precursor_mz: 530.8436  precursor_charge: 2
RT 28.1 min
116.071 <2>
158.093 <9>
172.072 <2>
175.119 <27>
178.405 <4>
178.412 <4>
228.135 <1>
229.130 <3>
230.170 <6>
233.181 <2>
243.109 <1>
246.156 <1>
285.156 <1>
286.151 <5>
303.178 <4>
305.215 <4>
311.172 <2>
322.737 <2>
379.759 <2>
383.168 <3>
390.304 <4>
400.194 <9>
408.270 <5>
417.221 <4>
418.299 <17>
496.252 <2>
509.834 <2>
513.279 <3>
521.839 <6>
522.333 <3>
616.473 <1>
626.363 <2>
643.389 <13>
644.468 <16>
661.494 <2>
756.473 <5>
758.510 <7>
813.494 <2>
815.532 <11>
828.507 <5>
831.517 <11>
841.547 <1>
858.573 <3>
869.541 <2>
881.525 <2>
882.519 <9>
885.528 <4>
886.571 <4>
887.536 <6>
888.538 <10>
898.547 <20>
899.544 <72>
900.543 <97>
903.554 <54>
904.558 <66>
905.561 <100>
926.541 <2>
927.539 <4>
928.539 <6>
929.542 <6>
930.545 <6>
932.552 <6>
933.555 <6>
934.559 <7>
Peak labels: 175.119: y1 | 246.156: y2 | 303.178: y3 | 417.221: y4 | 643.389: y6 | 418.299: b1 | 644.468: b3 | 758.510: b4 | 815.532: b5 | 886.571: b6 | 158.093: y1-NH3 | 229.130: y2-NH3 | 286.151: y3-NH3 | 400.194: y4-NH3 | 513.279: y5-NH3 | 626.363: y6-NH3 | 869.541: b6-NH3 | 390.304: a1 | 616.473: a3 | 858.573: a6 | 521.839: parent-H2O++ | 522.333: parent-NH3++ | 243.109: int NGA | 285.156: int LNG | 305.215: whole tag
Leading candidate: [+304.2071]-LLLNGAR, almost certain
Calculated mass: 1059.6725 Da | Precursor mass error: +0.1 ppm | Matched intensity: 23% | Backbone bonds with an ion: 5 of 6 | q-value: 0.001 | Source protein: E3 ubiquitin-protein ligase HUWE1 (HUWE1, Q7Z6Z7) | Residues: 3622-3628 | Taxon: Homo sapiens | Stretches of unproven order: none

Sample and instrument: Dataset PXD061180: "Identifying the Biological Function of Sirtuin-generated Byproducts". Species of origin: Homo sapiens. The sample: strain: HCT116; material: cell lysate; extract: soluble fraction after 48-58 °C heat gradient; multiplexed treatments: water control, O-acetyl-ADP-ribose, ADP-ribose, nicotinamide, NAD, AMP (1 mM each). The peptides result from digestion with trypsin. Instrument: Orbitrap Fusion Lumos; fragmentation: HCD.